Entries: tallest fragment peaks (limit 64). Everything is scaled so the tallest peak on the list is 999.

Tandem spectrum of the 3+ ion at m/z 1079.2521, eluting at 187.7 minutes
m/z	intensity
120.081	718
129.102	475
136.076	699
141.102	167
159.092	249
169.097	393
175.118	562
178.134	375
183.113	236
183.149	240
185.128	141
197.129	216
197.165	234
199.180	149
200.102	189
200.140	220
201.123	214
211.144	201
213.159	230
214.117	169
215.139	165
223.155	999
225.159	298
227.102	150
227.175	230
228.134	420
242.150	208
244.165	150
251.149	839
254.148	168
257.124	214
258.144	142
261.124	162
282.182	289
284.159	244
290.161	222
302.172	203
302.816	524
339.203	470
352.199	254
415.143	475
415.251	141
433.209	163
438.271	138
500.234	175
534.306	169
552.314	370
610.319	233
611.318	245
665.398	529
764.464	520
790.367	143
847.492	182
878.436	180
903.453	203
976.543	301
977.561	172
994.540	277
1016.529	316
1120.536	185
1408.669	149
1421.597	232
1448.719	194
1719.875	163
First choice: HITSLLVTEPDSDILLGVLHMHDLLQAGVV
Certainty: 0.90
Calculated monoisotopic mass: 3234.7322 Da
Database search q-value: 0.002
Species: Proteus mirabilis
Residues whose order the peaks leave open: H1-I2, S4-L5, T8-E9, P10-D13, I14-L19, H20-V30
Fragment annotation: {"a2+": 223.16, "internal AGV": 228.13, "b2+": 251.15, "internal QAG": 257.12, "internal ITS-H2O": 284.16, "internal ITS": 302.17, "b3+": 352.20, "internal PDSD": 415.14, "b5-H2O+": 534.31, "b5+": 552.31, "y11++": 610.32, "b6+": 665.40, "b7+": 764.46, "b8-H2O+": 847.49, "b9-H2O+": 976.54, "b9+": 994.54, "b13+": 1408.67}

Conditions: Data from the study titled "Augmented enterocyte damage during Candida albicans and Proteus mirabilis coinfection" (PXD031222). Organisms in this study: Candida albicans and Proteus mirabilis HI4320. Sample conditions: strain: HI4320; medium: KBM cell culture medium; treatment: none (unconditioned medium); time: 5 h. Peptides were generated by digestion with trypsin. The instrument in this experiment was Q Exactive HF.